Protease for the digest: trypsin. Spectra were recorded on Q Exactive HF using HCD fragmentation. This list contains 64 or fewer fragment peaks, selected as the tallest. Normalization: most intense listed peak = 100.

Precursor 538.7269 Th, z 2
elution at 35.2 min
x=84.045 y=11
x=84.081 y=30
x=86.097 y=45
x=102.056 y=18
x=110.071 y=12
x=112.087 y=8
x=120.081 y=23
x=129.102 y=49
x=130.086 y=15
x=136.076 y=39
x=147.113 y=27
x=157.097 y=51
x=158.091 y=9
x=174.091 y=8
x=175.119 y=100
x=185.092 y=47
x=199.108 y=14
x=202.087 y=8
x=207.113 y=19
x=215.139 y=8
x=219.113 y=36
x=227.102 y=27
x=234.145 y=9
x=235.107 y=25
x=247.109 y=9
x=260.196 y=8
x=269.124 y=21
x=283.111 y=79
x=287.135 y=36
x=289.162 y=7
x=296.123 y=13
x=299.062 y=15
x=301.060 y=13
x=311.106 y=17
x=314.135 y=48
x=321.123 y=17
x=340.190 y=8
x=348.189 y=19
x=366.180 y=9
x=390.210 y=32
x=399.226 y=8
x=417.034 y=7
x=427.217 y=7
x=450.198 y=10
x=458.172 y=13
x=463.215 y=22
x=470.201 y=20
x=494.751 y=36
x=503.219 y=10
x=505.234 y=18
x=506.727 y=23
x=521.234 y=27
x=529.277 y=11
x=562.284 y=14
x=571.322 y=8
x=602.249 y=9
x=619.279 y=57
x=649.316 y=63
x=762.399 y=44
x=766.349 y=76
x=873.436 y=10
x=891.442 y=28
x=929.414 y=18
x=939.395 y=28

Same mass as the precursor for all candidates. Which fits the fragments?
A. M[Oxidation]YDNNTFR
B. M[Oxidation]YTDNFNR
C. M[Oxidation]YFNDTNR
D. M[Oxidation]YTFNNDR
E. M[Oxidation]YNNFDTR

Answer: C, M[Oxidation]YFNDTNR.

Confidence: 99%
Marked peaks: 175.119 is y1, 289.162 is y2, 390.210 is y3, 505.234 is y4, 619.279 is y5, 766.349 is y6, 929.414 is y7, 311.106 is b2, 458.172 is b3, 158.091 is y1-NH3, 602.249 is y5-NH3, 247.109 is b2-CH4SO, 283.111 is a2, 506.727 is precursor-CH4SO++, 112.087 is Imm-R-NH3, 120.081 is Imm-F, 136.076 is Imm-Y
Looks chimeric with: SPELSVDNSK (2+, m/z 538.27): 147.113 is y1, 185.092 is b2, 234.145 is y2, 314.135 is b3, 348.189 is y3, 427.217 is b4, 463.215 is y4, 562.284 is y5, 649.316 is y6, 762.399 is y7, 891.442 is y8